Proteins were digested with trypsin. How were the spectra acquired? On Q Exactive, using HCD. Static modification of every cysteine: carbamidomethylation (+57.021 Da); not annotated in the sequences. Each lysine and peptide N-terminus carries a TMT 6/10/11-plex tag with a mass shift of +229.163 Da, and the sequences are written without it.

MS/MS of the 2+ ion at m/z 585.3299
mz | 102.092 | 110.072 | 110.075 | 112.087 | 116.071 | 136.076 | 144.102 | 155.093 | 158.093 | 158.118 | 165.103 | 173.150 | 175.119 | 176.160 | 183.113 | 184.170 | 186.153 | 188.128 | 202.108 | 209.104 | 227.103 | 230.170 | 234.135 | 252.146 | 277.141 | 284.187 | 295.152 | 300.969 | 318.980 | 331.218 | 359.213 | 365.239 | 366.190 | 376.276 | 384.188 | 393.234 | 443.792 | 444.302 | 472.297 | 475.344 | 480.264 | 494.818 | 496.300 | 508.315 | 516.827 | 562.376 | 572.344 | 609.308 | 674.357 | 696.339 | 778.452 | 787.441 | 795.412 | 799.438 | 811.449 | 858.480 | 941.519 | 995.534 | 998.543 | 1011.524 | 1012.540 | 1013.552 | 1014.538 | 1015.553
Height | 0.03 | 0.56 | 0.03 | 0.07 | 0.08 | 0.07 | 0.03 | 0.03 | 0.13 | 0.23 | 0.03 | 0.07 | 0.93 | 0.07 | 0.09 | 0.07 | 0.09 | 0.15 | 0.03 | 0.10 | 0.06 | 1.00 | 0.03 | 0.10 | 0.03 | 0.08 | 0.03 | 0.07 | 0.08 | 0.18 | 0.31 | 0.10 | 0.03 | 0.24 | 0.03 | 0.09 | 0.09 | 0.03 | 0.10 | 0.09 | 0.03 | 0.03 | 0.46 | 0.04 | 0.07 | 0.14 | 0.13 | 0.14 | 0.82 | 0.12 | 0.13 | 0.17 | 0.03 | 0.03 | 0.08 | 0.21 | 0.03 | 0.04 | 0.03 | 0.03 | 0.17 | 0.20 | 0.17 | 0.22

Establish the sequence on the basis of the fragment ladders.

Precursor m/z 585.3299 at 2+ works out to 1168.645 Da neutral mass.

Starting from water plus a proton (19.018), the y series reads from the C-terminus:
y1 175.119: +156.101 = R
y ion 496.300: +321.181 = an unassigned stretch
y ion 811.449: +315.149 = an unassigned stretch
Subtract the last y ion from the whole peptide (MH+): 358.20 = E with the terminal +229.16

b ladder, starting at 1.007 for a proton, read from the N-terminus:
b1 359.213: +358.206 = E with the terminal +229.16
b2 472.297: +113.084 = L/I
b4 674.357: +202.060 = possibly A + M, or D + S
b5 787.441: +113.084 = L/I
b6 858.480: +71.039 = A
b7 995.534: +137.054 = H
How far from the last b ion to MH+ minus water? 156.11 = R

These steps get as far as EL{202.060}LAHR, leaving the gaps open. L stands for leucine or isoleucine, which have the same mass.

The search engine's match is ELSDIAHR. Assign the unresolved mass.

202.060 = SD (calculated 202.059)
Calculated mass 1168.640 Da; observed 1168.645 Da.

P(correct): 98%
Annotated peaks: {"cleaved tag": 230.170, "y1": 175.119, "b4": 674.357, "immonium H": 110.072, "y4": 496.300, "b1": 359.213, "b6": 858.480, "a1": 331.218, "b5": 787.441, "y1-NH3": 158.093, "b2": 472.297, "internal-AH": 209.104, "y7": 811.449, "immonium R-NH3": 112.087, "b7": 995.534, "y2-NH3": 295.152, "a2": 444.302, "y3-NH3": 366.190}